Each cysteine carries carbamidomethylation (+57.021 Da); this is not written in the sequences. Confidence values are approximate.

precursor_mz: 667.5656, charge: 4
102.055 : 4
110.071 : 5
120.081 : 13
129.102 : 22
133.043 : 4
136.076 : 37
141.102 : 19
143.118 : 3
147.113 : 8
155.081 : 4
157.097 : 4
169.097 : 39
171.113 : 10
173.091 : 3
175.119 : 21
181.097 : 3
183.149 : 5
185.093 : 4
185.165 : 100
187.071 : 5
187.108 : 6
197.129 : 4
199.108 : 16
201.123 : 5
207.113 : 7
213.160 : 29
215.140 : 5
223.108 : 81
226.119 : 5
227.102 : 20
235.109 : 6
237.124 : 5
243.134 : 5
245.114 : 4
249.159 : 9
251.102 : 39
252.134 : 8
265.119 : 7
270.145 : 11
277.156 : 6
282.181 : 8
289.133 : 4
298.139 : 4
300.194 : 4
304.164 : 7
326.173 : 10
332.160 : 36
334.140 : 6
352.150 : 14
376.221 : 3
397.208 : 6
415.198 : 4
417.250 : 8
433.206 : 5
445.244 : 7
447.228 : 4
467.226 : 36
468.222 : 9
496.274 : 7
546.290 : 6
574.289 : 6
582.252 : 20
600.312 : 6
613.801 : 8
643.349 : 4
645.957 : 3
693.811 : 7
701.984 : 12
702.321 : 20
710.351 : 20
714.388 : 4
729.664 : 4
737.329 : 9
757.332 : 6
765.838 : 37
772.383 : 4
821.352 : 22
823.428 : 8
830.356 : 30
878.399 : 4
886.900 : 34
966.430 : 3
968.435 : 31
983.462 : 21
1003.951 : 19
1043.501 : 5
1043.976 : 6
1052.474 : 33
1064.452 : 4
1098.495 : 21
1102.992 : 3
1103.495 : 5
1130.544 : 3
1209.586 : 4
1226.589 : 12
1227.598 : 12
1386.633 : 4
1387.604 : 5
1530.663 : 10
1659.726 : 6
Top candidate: LVSYTPAYLEGSCKDCIKDYER (confidence 99%)
Modifications: only the fixed ones
Chemical formula: C116H179N29O39S2
Calculated mass: 2666.2356 Da
Intensity explained: 85%
Measured neutral mass: 2666.233 Da
Residues the ladder does not order: L1-V2
Fragment annotation: 102.055: immonium E, 133.043: immonium C(cam), 136.076: immonium Y, 141.102: int. PA-28, 169.097: int. PA, 171.113: int. TP-28, 175.119: y1, 181.097: int. TP-18, 185.165: a2, 187.071: int. EG, 187.108: int. VS, 199.108: int. TP, 207.113: int. AY-28, 213.160: b2, 215.140: int. LE-28, 223.108: int. SY-28, 235.109: int. AY, 237.124: int. YT-28, 243.134: int. LE, 249.159: int. YL-28, 251.102: int. SY, 252.134: int. TPA-18, 265.119: int. YT, 270.145: int. TPA, 277.156: int. YL, 282.181: b3-18, 289.133: int. CK, 300.194: b3, 304.164: y2, 332.160: int. PAY, 334.140: int. SYT-18, 352.150: int. SYT, 433.206: int. YTPA, 445.244: b4-18, 467.226: y3, 546.290: b5-18, 574.289: int. PAYLE, 582.252: y4, 613.801: y9^2+, 643.349: b6-18, 645.957: y15^3+, 693.811: y10^2+, 701.984: y17^3+, 702.321: y17^3+ 13C, 710.351: y5, 714.388: b7-18, 737.329: y11^2+, 757.332: y12-17^2+, 765.838: y12^2+, 821.352: y13-18^2+, 823.428: y6, 830.356: y13^2+, 878.399: y14-17^2+, 886.900: y14^2+, 966.430: y7-17, 968.435: y15^2+, 983.462: y7, 1003.951: y16^2+, 1043.501: b18^2+, 1043.976: y17-17^2+, 1052.474: y17^2+, 1098.495: y8, 1102.992: y18^2+, 1103.495: y18^2+ 13C, 1226.589: y9, 1227.598: y9 13C, 1386.633: y10, 1530.663: y12, 1659.726: y13

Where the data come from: Sample conditions: run type: standard. These are HCD spectra. Origin: chemical peptide synthesis.